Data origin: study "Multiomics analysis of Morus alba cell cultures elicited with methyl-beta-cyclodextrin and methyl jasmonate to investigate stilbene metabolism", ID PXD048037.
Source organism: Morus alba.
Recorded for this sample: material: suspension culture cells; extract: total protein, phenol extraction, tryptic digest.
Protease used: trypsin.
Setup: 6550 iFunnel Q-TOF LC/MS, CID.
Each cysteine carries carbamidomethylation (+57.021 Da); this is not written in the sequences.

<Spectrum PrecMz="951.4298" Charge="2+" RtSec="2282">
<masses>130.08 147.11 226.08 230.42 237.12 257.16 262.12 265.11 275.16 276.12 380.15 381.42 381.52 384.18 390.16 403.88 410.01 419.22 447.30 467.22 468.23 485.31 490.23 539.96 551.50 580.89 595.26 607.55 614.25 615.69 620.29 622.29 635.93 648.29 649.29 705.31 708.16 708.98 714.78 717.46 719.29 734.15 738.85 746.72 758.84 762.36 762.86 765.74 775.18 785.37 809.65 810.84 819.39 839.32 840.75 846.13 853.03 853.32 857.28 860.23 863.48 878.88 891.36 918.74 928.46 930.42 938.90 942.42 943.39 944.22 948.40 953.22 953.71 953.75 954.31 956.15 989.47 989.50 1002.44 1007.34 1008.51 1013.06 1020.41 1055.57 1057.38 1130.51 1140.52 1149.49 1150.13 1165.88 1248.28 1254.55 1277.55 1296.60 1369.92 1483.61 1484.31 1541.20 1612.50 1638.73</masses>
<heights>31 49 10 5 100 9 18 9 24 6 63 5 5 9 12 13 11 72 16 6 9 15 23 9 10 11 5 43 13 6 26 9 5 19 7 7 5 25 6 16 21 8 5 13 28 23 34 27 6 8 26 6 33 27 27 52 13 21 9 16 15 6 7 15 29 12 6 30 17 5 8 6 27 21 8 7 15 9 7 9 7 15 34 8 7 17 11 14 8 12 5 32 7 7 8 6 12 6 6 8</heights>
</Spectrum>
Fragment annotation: {"147.11": "y1 +K", "419.22": "y4 +GSQ", "648.29": "y6 +ND", "891.36": "y8 +EN", "1020.41": "y9 +E", "705.31": "y12 2+ +NFK", "265.11": "b2 +TY", "380.15": "b3 +D", "1140.52": "b9", "1254.55": "b10 +N", "1483.61": "b12 +ND", "130.08": "y1-NH3", "257.16": "y2-H2O", "1130.51": "y10-H2O", "1277.55": "y11-H2O", "810.84": "y14-NH3 2+", "237.12": "a2", "942.42": "precursor-H2O 2+"}
Assignment: TYDLNFKEENNDGSQK [0.90]
Error: +0.6 ppm
Intensity explained: 31%
Cleavages seen: 9 of 15
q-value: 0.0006
Protein match: phosphopyruvate hydratase (L484_001983, W9R689)
Protein positions: 242-257